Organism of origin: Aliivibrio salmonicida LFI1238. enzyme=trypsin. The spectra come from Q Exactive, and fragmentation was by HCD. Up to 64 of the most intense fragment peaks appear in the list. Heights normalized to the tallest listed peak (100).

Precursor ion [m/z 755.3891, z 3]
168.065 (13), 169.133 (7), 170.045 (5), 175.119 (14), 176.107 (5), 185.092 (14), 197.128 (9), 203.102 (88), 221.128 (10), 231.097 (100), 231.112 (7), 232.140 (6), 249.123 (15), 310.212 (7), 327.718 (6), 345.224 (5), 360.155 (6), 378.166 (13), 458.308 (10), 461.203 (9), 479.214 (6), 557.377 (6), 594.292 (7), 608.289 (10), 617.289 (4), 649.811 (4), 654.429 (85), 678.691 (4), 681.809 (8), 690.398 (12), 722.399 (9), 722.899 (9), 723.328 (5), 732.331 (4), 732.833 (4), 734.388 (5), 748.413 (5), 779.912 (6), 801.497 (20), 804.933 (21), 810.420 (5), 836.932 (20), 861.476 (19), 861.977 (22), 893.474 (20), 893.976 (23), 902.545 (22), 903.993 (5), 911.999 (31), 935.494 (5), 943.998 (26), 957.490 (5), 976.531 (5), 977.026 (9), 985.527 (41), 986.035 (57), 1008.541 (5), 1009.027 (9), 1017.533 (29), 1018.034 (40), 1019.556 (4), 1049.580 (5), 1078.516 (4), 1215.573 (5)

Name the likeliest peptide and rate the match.
- TEFTLNDRTHM[Oxidation]TFPVLLGR - high, 99%

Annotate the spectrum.
internal-PV-CO 169.133 | y1+ 175.119 | internal-PV 197.128 | a2+ 203.102 | internal-FT-CO 221.128 | b2+ 231.097 | internal-FT-H2O 231.112 | y2+ 232.140 | internal-FT 249.123 | internal-PVL 310.212 | y6++ 327.718 | y3+ 345.224 | b3-H2O+ 360.155 | b3+ 378.166 | y4+ 458.308 | b4-H2O+ 461.203 | b4+ 479.214 | y5+ 557.377 | b10++ 608.289 | y6+ 654.429 | y17+++ 678.691 | b11++ 681.809 | y12-CH4SO++ 690.398 | y12++ 722.399 | y12++ isotope 722.899 | b12-H2O++ 723.328 | b12++ 732.331 | b12++ isotope 732.833 | y13++ 779.912 | y7+ 801.497 | y14-CH4SO++ 804.933 | y14++ 836.932 | y15-CH4SO++ 861.476 | y15-CH4SO++ isotope 861.977 | y15++ 893.474 | y15++ isotope 893.976 | y8+ 902.545 | y16-CH4SO++ 911.999 | y16++ 943.998 | y17-CH4SO++ 985.527 | y17-CH4SO++ isotope 986.035 | y17-NH3++ 1009.027 | y17++ 1017.533 | y17++ isotope 1018.034 | y9+ 1049.580 | b9+ 1078.516 | b10+ 1215.573